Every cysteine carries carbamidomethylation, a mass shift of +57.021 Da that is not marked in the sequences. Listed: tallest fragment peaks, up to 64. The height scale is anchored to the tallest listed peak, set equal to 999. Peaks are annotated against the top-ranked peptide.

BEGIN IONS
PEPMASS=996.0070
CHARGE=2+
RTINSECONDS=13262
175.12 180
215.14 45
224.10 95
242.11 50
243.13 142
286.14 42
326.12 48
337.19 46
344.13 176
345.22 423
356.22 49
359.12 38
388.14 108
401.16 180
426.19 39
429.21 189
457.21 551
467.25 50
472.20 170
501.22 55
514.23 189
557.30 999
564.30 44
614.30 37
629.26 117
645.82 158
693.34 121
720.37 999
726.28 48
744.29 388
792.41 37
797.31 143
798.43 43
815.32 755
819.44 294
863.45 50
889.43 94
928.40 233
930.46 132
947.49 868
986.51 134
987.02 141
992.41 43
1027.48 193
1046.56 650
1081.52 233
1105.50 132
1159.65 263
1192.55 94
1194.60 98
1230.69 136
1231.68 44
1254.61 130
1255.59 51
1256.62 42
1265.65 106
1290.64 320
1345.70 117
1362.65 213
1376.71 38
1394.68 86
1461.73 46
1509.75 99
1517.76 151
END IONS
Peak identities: 175.12 [y1+], 345.22 [y3+], 557.30 [y5+], 720.37 [y6+], 819.44 [y7+], 947.49 [y8+], 1046.56 [y9+], 1159.65 [y10+], 1230.69 [y11+], 1517.76 [y14+], 930.46 [y8-NH3+], 1254.61 [b12-NH3+], 286.14 [internal LGD], 359.12 [internal GDDA], 401.16 [internal LGDD]
Matches: {"CSLLGDDALVQVYPDGIR": "strong, 90%"}
Molecular formula: C86H139N23O29S | Protein match: Splicing factor 3B subunit 3 (SF3B3, Q15393) | Residues: 508-525 | Organism: Homo sapiens | Residues the ladder does not order: C1-L4, G5-D7, P14-D15, G16-I17

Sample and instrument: Taxon: Homo sapiens. The sample: material: peripheral blood mononuclear cell nuclear extract; treatment: none (nuclear proteome); extract: nuclear extract, FASP digest; method: label-free, SAX fractionation; fraction: SAX pH 3. Fragmentation | HCD.